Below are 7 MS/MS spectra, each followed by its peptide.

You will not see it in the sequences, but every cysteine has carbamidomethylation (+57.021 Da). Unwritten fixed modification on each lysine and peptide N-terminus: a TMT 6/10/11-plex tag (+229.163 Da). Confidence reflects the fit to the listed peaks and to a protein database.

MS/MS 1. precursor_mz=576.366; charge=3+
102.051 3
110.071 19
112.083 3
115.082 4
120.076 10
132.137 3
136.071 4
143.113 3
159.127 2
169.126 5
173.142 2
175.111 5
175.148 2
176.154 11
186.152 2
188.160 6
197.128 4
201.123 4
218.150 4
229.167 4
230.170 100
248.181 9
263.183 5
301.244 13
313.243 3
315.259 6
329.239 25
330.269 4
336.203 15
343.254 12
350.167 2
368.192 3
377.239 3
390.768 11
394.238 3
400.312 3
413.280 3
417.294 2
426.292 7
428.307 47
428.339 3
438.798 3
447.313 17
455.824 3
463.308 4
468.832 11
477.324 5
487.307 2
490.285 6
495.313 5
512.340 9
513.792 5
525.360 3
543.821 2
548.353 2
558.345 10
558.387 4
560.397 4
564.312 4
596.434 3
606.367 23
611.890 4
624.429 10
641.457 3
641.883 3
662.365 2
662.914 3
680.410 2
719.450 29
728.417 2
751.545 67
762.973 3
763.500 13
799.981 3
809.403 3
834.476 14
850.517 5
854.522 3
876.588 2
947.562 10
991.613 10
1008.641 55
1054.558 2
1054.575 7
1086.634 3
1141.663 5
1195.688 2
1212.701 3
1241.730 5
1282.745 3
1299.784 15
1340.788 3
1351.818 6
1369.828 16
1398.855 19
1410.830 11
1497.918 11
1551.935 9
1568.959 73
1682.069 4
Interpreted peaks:
606.367: y3
719.450: y4
834.476: y5
947.562: y6
1299.784: y9
1398.855: y10
329.239: b1
428.307: b2
525.360: b3
624.429: b4
390.768: b5^2+
447.313: b6^2+
1008.641: b7
611.890: b9^2+
1351.818: b10
487.307: y2-H2O
1086.634: y7-NH3
543.821: y7-NH3^2+
641.883: y9-NH3^2+
763.500: b5-NH3
876.588: b6-NH3
438.798: b6-NH3^2+
991.613: b7-NH3
301.244: a1
400.312: a2
596.434: a4
230.170: cleaved tag
ID: VVPVRLDLTEK (prob. 99%)
Share of listed intensity explained: 47%

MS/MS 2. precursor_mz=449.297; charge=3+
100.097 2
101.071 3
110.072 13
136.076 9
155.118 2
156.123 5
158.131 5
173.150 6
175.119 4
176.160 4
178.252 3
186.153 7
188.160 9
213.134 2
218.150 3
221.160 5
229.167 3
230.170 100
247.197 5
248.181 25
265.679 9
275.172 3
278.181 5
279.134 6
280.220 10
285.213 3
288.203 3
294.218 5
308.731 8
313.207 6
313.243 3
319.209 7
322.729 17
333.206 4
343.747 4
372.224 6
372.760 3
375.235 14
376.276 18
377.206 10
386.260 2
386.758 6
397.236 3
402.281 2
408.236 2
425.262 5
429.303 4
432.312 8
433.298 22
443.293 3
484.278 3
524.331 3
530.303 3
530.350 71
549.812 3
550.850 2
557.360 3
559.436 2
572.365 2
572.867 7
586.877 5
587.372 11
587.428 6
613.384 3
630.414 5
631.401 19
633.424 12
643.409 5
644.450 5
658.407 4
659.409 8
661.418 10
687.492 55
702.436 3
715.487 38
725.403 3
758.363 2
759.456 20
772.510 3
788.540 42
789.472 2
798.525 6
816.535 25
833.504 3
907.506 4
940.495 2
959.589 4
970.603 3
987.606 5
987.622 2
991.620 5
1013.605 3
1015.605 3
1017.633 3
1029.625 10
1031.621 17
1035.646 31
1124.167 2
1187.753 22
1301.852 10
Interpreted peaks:
376.276: y1
433.298: y2
530.350: y3
265.679: y3^2+
631.401: y4
702.436: y5
759.456: y6
587.428: b1
294.218: b1^2+
644.450: b2
322.729: b2^2+
715.487: b3
816.535: b4
970.603: b6
613.384: y4-H2O
798.525: b4-H2O
559.436: a1
687.492: a3
788.540: a4
443.293: precursor-H2O^3+
230.170: cleaved tag
ID: KGATPGK (prob. 99%)
Share of listed intensity explained: 50%

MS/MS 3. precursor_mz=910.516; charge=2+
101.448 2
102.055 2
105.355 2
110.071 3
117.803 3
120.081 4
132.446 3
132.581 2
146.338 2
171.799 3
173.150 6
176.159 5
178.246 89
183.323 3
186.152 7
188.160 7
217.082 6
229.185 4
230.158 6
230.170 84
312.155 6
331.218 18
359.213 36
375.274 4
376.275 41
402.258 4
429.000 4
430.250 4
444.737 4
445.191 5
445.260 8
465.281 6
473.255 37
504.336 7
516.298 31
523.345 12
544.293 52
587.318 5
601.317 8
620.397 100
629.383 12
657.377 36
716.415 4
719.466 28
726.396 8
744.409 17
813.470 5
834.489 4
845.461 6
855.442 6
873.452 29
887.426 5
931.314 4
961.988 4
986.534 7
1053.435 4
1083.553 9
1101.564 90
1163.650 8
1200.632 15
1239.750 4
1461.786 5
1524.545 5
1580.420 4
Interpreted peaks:
376.275: y1
523.345: y2
620.397: y3
719.466: y4
834.489: y5
1163.650: y8
359.213: b1
473.255: b2
544.293: b3
657.377: b4
744.409: b5
873.452: b6
986.534: b7
1101.564: b8
1200.632: b9
726.396: b5-H2O
855.442: b6-H2O
1083.553: b8-H2O
331.218: a1
445.260: a2
516.298: a3
629.383: a4
716.415: a5
845.461: a6
217.082: int. SE
312.155: int. DVP
445.191: int. SELD
102.055: imm(E)
120.081: imm(F)
230.170: cleaved tag
ID: ENALSELDVPFK (prob. 99%)
Share of listed intensity explained: 75%

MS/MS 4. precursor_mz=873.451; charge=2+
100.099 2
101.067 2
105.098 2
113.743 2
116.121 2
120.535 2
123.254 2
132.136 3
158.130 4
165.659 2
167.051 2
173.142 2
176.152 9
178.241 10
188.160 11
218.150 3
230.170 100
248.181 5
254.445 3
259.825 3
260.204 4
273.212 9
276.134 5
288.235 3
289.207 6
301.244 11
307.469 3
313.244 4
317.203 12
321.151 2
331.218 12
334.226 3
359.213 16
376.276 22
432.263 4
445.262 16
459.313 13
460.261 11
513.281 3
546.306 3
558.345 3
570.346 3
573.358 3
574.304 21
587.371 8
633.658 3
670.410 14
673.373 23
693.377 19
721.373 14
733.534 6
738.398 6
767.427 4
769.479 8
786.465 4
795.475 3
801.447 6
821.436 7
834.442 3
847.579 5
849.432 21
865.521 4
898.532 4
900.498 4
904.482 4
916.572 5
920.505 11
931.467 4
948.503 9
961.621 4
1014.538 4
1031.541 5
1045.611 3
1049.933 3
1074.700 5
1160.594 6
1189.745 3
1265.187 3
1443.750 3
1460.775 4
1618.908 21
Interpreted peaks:
376.276: y1
359.213: b1
460.261: b2
574.304: b3
721.373: b4
849.432: b5
948.503: b6
459.313: y2-CH4SO
587.371: y3-CH4SO
931.467: b6-NH3
1031.541: b7-CH4SO
331.218: a1
432.263: a2
546.306: a3
693.377: a4
821.436: a5
920.505: a6
230.170: cleaved tag
ID: ETNFQVM(ox)QM(ox)K (prob. 99%)
Share of listed intensity explained: 47%

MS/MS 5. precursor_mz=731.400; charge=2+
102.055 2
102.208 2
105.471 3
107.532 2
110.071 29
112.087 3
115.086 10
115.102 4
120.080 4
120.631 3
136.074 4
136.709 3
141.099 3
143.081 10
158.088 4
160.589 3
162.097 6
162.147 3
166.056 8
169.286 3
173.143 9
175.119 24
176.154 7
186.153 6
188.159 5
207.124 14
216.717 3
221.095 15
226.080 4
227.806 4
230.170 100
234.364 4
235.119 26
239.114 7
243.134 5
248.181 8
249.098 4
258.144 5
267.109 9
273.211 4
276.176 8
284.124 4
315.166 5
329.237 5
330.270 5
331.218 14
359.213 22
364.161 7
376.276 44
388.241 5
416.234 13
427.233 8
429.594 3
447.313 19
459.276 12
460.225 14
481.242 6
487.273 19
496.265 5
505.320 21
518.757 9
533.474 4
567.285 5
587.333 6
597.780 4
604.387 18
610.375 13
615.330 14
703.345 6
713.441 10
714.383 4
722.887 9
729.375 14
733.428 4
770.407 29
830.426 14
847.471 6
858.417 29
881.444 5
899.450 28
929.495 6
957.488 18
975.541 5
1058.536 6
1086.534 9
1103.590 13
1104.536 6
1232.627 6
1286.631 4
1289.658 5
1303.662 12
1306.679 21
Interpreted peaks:
376.276: y1
505.320: y2
604.387: y3
733.428: y4
847.471: y5
975.541: y6
1103.590: y8
359.213: b1
416.234: b2
487.273: b3
615.330: b4
729.375: b5
858.417: b6
957.488: b7
1086.534: b8
331.218: a1
388.241: a2
459.276: a3
587.333: a4
830.426: a6
929.495: a7
1058.536: a8
722.887: precursor-NH3^2+
102.055: imm(E)
230.170: cleaved tag
ID: EGAQNEVEK (prob. 99%)
Share of listed intensity explained: 44%

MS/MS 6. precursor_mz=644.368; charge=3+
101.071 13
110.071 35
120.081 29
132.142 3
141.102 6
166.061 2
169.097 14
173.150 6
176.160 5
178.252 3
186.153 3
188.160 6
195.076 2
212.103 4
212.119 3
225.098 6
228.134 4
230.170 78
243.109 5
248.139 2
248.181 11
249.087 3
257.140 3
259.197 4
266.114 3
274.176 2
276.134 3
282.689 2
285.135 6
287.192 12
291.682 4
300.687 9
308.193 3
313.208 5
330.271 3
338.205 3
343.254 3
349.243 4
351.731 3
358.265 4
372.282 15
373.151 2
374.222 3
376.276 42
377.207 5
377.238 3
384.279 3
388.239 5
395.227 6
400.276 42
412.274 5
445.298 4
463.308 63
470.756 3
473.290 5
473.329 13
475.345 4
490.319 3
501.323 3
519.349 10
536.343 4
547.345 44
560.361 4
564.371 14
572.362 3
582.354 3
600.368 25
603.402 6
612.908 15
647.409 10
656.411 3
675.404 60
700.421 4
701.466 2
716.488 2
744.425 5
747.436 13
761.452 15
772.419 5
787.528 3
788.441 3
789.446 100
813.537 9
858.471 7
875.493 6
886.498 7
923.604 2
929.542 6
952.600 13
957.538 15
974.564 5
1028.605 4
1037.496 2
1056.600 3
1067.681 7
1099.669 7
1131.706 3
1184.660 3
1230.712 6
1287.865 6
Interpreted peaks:
376.276: y1
463.308: y2
600.368: y3
300.687: y3^2+
747.436: y4
374.222: y4^2+
875.493: y5
974.564: y6
287.192: b1
400.276: b2
547.345: b3
675.404: b4
789.446: b5
886.498: b6
957.538: b7
1056.600: b8
1184.660: b9
358.265: y1-H2O
445.298: y2-H2O
582.354: y3-H2O
291.682: y3-H2O^2+
858.471: y5-NH3
772.419: b5-NH3
259.197: a1
372.282: a2
519.349: a3
647.409: a4
761.452: a5
929.542: a7
1028.605: a8
141.102: int. PA-CO
169.097: int. PA
212.103: int. NP
225.098: int. HS
228.134: int. VQ
243.109: int. QN
248.139: int. FQ-CO
257.140: int. FH-CO
276.134: int. FQ
285.135: int. FH
101.071: imm(Q)
110.071: imm(H)
120.081: imm(F)
230.170: cleaved tag
ID: GLFQNPAVQFHSK (prob. 99%)
Share of listed intensity explained: 74%

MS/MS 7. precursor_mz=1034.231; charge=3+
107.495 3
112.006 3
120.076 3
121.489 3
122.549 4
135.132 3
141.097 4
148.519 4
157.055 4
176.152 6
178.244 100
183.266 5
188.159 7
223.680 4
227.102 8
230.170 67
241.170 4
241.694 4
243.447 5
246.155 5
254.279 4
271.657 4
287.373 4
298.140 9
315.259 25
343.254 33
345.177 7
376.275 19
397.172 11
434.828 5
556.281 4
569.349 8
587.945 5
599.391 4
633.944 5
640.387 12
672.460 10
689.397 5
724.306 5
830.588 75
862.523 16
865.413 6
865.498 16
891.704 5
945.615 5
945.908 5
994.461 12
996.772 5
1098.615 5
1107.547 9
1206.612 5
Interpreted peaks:
376.275: y1
830.588: y3
945.615: y4
343.254: b1
569.349: b3
640.387: b4
865.498: b7
315.259: a1
298.140: int. PEA
397.172: int. PPSD
230.170: cleaved tag
ID: IPEAPAGPPSDFGLFLSDDDPKK (prob. 90%)
Share of listed intensity explained: 48%

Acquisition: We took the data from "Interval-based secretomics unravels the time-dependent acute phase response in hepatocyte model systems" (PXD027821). This sample is of Homo sapiens origin. Digested with trypsin. Instrument used: Q Exactive.